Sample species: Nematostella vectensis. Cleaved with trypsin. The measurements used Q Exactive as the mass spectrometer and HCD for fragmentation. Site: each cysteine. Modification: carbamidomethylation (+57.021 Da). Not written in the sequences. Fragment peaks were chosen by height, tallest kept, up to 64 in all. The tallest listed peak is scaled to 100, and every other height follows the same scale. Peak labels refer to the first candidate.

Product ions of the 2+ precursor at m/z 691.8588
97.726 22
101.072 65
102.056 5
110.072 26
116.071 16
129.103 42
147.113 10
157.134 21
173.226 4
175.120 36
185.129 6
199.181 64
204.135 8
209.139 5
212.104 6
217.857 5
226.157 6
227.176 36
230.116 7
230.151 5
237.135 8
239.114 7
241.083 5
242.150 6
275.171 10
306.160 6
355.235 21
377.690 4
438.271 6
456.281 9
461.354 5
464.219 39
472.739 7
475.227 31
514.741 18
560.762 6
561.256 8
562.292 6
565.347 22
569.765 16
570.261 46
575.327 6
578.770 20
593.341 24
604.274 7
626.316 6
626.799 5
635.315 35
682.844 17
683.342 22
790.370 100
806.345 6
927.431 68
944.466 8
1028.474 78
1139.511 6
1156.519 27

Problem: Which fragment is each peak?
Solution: 175.120 is y1 | 475.227 is y4 | 604.274 is y5 | 790.370 is y7 | 927.431 is y8 | 464.219 is y8^2 | 1028.474 is y9 | 514.741 is y9^2 | 578.770 is y10^2 | 635.315 is y11^2 | 227.176 is b2 | 355.235 is b3 | 456.281 is b4 | 593.341 is b5 | 1139.511 is y10-NH3 | 569.765 is y10-H2O^2 | 570.261 is y10-NH3^2 | 626.316 is y11-H2O^2 | 626.799 is y11-NH3^2 | 438.271 is b4-H2O | 575.327 is b5-H2O | 199.181 is a2 | 565.347 is a5 | 682.844 is precursor-H2O^2 | 683.342 is precursor-NH3^2 | 209.139 is int(HV-CO) | 212.104 is int(QT-H2O) | 230.116 is int(QT) | 237.135 is int(HV) | 239.114 is int(TH) | 242.150 is int(LQ) | 101.072 is imm Q | 102.056 is imm E | 110.072 is imm H

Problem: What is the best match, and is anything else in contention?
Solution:
1) LLQTHVSEGNER (0.99)

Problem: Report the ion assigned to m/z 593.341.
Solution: Assignment for m/z 593.341: b5, i.e. the first 5 residues (LLQTH), charge 1+.

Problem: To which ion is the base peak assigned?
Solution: The peak at m/z 790.370 is y7: the last 7 residues (VSEGNER), charge 1+.

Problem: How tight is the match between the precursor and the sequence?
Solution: Calculation gives m/z 691.8548, hence an error of +5.8 ppm.

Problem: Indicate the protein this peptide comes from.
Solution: alanine transaminase (NEMVEDRAFT_v1g236165, A7T0S1), residues 168 to 179.